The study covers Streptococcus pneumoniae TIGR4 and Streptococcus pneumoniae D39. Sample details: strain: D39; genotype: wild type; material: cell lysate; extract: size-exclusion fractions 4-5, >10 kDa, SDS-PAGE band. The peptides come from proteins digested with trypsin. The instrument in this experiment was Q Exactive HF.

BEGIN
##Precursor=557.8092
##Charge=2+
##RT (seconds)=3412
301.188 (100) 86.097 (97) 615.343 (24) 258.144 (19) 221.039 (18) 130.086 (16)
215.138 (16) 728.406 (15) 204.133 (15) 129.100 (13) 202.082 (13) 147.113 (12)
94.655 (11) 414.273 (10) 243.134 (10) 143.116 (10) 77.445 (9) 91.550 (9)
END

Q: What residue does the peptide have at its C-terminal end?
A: It is lysine (K).

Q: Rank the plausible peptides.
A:
- SGLEISNLPGK	99%

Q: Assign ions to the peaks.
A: 301.188 = y3 | 86.097 = immonium L/I | 615.343 = y6 | 258.144 = b3 | 130.086 = y1-NH3 | 215.138 = LE-CO internal | 204.133 = y2 | 202.082 = SN internal | 147.113 = y1 | 414.273 = y4 | 243.134 = LE internal

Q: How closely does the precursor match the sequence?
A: We calculate m/z 557.8088, so the error is +0.8 ppm.

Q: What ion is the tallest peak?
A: The peak at m/z 301.188 is assigned to y3, which represents the last 3 residues (PGK), charge 1+.

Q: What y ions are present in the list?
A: y1, y2, y3, y4 and y6.